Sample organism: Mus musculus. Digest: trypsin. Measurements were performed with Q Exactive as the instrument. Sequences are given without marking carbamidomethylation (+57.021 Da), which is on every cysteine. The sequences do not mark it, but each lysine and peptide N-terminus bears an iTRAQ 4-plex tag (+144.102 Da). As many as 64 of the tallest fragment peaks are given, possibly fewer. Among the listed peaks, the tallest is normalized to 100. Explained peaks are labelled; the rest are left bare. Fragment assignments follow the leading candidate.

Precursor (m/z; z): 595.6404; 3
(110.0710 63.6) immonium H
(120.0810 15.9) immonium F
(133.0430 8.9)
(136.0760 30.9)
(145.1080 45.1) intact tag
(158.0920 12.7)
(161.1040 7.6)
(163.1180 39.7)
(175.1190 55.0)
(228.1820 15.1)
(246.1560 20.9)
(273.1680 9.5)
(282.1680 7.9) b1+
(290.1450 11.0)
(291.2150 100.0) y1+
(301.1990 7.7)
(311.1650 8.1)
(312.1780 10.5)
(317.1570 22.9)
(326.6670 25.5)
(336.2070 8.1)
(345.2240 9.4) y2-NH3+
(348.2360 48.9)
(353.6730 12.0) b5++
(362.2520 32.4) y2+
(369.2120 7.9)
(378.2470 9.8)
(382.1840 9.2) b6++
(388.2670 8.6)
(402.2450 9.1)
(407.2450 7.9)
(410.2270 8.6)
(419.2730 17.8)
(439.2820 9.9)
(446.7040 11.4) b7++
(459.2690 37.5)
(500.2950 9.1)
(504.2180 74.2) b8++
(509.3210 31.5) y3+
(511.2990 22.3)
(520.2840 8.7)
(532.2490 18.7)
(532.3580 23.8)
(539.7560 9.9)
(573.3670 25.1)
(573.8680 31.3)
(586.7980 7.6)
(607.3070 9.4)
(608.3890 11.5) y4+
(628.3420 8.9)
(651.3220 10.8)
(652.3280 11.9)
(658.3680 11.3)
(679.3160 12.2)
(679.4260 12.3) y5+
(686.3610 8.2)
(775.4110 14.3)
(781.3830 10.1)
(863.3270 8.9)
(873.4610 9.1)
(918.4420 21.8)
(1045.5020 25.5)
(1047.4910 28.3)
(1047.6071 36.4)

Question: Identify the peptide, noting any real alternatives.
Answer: HETHGGEDVAVFAK
Certainty: confident, 99%
Other candidates: none close

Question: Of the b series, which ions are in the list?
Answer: b1, b5, b6, b7 and b8.

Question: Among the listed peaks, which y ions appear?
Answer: y1, y2, y3, y4 and y5.